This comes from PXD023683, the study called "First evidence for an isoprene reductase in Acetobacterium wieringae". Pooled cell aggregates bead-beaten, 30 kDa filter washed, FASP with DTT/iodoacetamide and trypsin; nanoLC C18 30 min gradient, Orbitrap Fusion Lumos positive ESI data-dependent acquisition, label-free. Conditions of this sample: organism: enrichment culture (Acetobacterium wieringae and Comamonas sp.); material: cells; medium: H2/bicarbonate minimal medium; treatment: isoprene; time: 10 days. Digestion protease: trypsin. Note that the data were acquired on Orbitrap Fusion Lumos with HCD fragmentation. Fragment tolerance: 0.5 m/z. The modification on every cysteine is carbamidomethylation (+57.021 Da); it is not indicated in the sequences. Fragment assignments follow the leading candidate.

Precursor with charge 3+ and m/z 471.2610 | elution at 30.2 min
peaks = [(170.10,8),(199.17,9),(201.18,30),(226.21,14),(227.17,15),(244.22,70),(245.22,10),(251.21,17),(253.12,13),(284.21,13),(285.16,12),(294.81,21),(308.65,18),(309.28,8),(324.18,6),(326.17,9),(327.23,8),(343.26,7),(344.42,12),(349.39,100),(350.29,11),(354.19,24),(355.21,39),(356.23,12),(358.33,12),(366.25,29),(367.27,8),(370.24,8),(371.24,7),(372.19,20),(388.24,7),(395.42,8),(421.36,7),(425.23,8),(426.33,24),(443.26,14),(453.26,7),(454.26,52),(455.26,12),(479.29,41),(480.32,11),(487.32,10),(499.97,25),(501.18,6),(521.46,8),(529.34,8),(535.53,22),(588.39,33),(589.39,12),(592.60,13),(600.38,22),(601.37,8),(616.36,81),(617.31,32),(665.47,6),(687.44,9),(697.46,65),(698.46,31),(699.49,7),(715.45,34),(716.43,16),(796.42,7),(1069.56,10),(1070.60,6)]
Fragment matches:
y2 244.22
y3 343.26
y6 600.38
y7 697.46
y7^2 349.39
y8 796.42
y11^2 592.60
y11^3 395.42
b3 366.25
b4 479.29
b5 616.36
b6 715.45
b6^2 358.33
b9^2 499.97
b10 1069.56
b10^2 535.53
y2-H2O 226.21
y2-NH3 227.17
y5-H2O 453.26
a2 201.18
a5 588.39
b5^2 or b8-H2O^3 308.65
b3 13C 367.27
b4 13C 480.32
y6 13C 601.37
b5 13C 617.31
y7 13C 698.46
b6 13C 716.43
b10 13C 1070.60
Hits:
  DIHLHVPEGAVPK (prob. 0.99)
Mods: none | Precursor error: -0.6 ppm | Intensity explained: 63% | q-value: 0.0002